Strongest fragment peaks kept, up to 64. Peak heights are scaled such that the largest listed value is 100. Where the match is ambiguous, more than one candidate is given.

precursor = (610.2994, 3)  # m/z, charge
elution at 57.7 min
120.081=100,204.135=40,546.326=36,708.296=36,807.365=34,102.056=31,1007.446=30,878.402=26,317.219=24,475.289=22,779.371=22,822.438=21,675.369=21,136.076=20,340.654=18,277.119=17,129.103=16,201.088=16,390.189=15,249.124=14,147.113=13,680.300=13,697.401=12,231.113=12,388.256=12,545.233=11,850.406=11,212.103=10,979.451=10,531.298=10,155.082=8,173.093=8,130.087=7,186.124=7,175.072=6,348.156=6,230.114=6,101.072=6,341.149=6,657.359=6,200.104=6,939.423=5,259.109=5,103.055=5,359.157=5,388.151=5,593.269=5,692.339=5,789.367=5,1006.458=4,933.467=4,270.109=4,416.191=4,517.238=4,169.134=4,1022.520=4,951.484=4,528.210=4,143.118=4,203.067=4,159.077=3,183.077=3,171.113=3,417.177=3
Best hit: DSGREYVAQ[Deamidated]FEASALGK - 99%
Modified residues: deamidation on Q9; Elemental formula: C79H121N21O29; Precursor error: +6.8 ppm; Matched intensity: 83%; Cleavages seen: 14 of 16; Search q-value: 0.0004; Protein: Apolipoprotein A-I (APOA1, A0A9L0RR06); Taxon: Equus caballus; Observed mass: 1827.876 Da; Order not fixed by the main ion series: D1-S2, G3-R4
Peaks accounted for: 120.081 is immonium F; 204.135 is y2; 546.326 is y6; 708.296 is b6; 807.365 is b7; 102.056 is immonium E; 1007.446 is b9; 878.402 is b8; 317.219 is y3; 475.289 is y5; 779.371 is a7; 822.438 is y8; 675.369 is y7; 136.076 is immonium Y; 277.119 is internal Q[Deamidated]F; 129.103 is y1-18; 201.088 is internal AQ[Deamidated]; 249.124 is internal Q[Deamidated]F-28; 147.113 is y1; 680.300 is a6; 388.256 is y4; 545.233 is b5; 850.406 is a8; 212.103 is internal ASA-18; 979.451 is a9; 173.093 is internal AQ[Deamidated]-28; 130.087 is y1-17; 186.124 is y2-18; 175.072 is a2; 348.156 is internal AQ[Deamidated]F; 230.114 is internal ASA; 657.359 is y7-18; 359.157 is internal EASA; 933.467 is y9-18; 416.191 is b4; 517.238 is a5; 1022.520 is y10; 951.484 is y9; 528.210 is b5-17; 143.118 is internal VA-28; 203.067 is b2; 159.077 is internal AS; 171.113 is internal VA

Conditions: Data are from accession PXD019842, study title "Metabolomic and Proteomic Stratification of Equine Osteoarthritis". Sampled organism(s): Equus caballus. Conditions of this sample: material: synovial fluid; extract: ProteoMiner depleted. Proteins were subjected to digestion with trypsin. The experiment used Q Exactive as its mass spectrometer.